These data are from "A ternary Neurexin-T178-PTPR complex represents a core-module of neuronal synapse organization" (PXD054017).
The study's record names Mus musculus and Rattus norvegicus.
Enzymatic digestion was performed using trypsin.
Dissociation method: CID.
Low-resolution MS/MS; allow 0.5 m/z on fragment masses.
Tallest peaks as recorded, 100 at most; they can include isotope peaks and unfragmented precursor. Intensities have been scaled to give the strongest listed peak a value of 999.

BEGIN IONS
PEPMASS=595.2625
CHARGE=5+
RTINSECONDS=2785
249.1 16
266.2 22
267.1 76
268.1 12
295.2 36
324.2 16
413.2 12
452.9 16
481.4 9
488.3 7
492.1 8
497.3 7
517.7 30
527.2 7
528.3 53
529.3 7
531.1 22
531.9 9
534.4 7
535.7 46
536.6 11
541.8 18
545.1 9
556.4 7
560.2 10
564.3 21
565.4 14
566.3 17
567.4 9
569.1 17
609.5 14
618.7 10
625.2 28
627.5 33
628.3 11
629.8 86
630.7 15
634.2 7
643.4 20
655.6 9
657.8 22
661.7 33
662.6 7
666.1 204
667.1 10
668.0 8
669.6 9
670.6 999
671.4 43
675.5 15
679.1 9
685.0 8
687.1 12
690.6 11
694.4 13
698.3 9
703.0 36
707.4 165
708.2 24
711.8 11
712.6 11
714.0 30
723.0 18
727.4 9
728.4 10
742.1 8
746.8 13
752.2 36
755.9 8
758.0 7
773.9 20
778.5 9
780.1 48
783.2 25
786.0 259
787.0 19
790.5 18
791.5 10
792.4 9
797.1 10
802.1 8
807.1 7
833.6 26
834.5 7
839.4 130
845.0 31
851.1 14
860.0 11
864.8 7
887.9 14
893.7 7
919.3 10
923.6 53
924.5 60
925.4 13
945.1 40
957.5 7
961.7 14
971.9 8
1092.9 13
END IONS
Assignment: FFYC(cam)TDSSKDTEKEC(cam)IGNYVDHEK
Match confidence: 99%
Modifications: carbamidomethylation on C4 and carbamidomethylation on C15; Calculated mass: 2971.2640 Da; Error: +4.1 ppm; Share of listed intensity explained: 18%; Cleavages seen: 6 of 23; Observed mass: 2971.276 Da; Order not fixed by the main ion series: D6-Y19, D21-K24
Peak assignments:
| m/z | ion |
|---|---|
| 786.0 | y20^3 |
| 839.4 | y21^3 |
| 267.1 | a2 |
| 528.3 | y4 |
| 295.2 | b2 |
| 752.2 | y19^3 |
| 627.5 | y5 |
| 628.3 | y5 M+1 |
| 529.3 | y4 M+1 |